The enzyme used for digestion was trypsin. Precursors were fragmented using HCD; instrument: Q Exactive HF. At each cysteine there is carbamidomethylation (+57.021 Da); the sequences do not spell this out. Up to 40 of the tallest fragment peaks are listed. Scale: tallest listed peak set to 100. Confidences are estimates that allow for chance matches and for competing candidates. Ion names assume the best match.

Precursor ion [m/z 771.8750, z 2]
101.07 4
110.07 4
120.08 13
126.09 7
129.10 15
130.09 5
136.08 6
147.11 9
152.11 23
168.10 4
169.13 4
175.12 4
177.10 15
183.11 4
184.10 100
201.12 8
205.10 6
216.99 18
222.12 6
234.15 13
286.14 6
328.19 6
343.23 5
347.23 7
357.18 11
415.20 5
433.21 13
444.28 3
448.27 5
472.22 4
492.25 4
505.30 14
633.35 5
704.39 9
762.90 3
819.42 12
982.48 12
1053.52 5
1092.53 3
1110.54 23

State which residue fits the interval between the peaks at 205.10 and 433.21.
They sit 228.11 apart, and that matches lysine (K) with succinylation (residue mass 228.11).

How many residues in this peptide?
14 amino acid residues.

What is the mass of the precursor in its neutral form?
Subtract 1.00728 from the m/z and multiply the result by 2: 1541.735 Da.

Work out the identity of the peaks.
147.11  y1+ +K
234.15  y2+ +S
347.23  y3+ +L
448.27  y4+ +T
505.30  y5+ +G
633.35  y6+ +Q
704.39  y7+ +A
819.42  y8+ +D
982.48  y9+ +Y
1053.52  y10+ +A
1110.54  y11+ +G
205.10  b2+ +GF
433.21  b3+ +K[Succinyl]
129.10  y1-H2O+
130.09  y1-NH3+
1092.53  y11-H2O+
415.20  b3-H2O+
472.22  b4-H2O+
177.10  a2+
183.11  LS-H2O internal
201.12  LS internal
286.14  K[Succinyl]G internal
357.18  K[Succinyl]GA internal
101.07  imm(Q)
120.08  imm(F)
136.08  imm(Y)

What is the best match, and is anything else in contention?
GFK[Succinyl]GAYDAQGTLSK
Confidence: 99%

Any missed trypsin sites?
The peptide contains none.

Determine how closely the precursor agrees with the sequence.
theoretical_mz=771.8754; error=-0.5 ppm.

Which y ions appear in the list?
y1, y2, y3, y4, y5, y6, y7, y8, y9, y10 and y11.